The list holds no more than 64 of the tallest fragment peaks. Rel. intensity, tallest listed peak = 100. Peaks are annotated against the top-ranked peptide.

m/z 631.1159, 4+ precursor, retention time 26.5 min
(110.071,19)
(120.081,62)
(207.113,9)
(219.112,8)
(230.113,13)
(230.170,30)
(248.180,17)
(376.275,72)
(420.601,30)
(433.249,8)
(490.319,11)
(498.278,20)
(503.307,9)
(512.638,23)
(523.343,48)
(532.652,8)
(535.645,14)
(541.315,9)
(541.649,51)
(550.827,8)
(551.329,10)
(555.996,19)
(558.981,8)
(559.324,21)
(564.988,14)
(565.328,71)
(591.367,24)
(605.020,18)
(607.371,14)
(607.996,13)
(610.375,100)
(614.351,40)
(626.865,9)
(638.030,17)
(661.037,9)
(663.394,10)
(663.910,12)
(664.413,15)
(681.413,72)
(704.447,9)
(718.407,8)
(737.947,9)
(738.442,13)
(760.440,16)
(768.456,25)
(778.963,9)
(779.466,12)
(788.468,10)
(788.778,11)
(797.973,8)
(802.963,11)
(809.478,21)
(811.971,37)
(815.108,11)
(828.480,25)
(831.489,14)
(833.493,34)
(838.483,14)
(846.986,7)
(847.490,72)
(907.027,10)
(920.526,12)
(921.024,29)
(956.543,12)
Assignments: 376.28 is y1 +K[TMT6plex], 523.34 is y2 +F, 610.38 is y3 +S, 681.41 is y4 +A, 828.48 is y5 +F, 420.60 is b5^3, 768.46 is b7^2 +FE, 512.64 is b7^3, 811.97 is b8^2 +S, 541.65 is b8^3, 847.49 is b9^2 +A, 565.33 is b9^3, 921.02 is b10^2 +F, 614.35 is b10^3, 956.54 is b11^2 +A, 638.03 is b11^3, 802.96 is b8-18^2, 838.48 is b9-18^2, 626.87 is p-17^4, 219.11 is int AF, 120.08 is imm F, 230.17 is cleaved tag
Match: [TMT6plex]-K[TMT6plex]AK[TMT6plex]EDFESAFASFK[TMT6plex] - confident
Modified residues: a TMT 6/10/11-plex tag on the N-terminus, a TMT 6/10/11-plex tag on K1, a TMT 6/10/11-plex tag on K3 and a TMT 6/10/11-plex tag on K14
Theoretical neutral mass: 2520.4400 Da
Precursor error: -2.2 ppm
Share of listed intensity explained: 61%
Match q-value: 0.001
Species: Chaetomium thermophilum

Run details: Taxonomy: Thermochaetoides thermophila. Sample conditions: strain: CGMCC 3.17990; material: mycelium; medium: CCM medium; time: 3 days growth; temperature: 30, 50 and 55 °C mixed in one TMT set; fraction: 15. Proteins were proteolysed with trypsin. Spectra were recorded on Q Exactive Plus using HCD fragmentation.